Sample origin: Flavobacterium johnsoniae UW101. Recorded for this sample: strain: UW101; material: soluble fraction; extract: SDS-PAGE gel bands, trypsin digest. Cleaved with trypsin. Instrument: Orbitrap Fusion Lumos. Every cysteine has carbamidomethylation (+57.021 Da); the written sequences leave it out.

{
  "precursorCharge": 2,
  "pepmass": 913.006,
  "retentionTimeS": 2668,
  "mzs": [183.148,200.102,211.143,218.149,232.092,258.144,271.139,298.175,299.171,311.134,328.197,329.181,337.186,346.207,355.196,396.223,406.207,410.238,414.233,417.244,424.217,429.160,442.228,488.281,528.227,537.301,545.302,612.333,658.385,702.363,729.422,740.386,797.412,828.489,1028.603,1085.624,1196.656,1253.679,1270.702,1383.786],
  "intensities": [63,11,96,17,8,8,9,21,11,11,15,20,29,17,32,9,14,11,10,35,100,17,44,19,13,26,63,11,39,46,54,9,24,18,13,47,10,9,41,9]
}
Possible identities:
1. (+26.02)-IASGSLGQGLSVALGAAQAK (prob. 90%)
PTMs: an acetaldehyde adduct on the N-terminus
Monoisotopic mass: 1824.0105 Da
Share of listed intensity explained: 89%
Cleavages seen: 16 of 19
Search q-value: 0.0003
Source protein: Transketolase domain protein (Fjoh_0048, A5FNX7)
Position in protein: 116-135
Species: Flavobacterium johnsoniae
Neutral mass: 1823.997 Da
Residues the ladder does not order: I1-A2, L10-S11, A19-K20
Fragment ions:
183.15 → a2
200.10 → AQ internal
211.14 → b2
218.15 → y2
232.09 → SGS internal
258.14 → GSL internal
271.14 → AAQ internal
298.18 → b3
299.17 → LGQ internal
328.20 → y3-18
329.18 → y3-17
337.19 → b4-18
346.21 → y3
355.20 → b4
414.23 → a5
417.24 → y4
424.22 → b5-18
442.23 → b5
488.28 → y5
537.30 → b6-18
545.30 → y6
612.33 → b7
658.39 → y7
729.42 → y8
740.39 → b8
797.41 → b9
828.49 → y9
1028.60 → y11
1085.62 → y12
1196.66 → y13-17
1253.68 → y14-17
1270.70 → y14
1383.79 → y15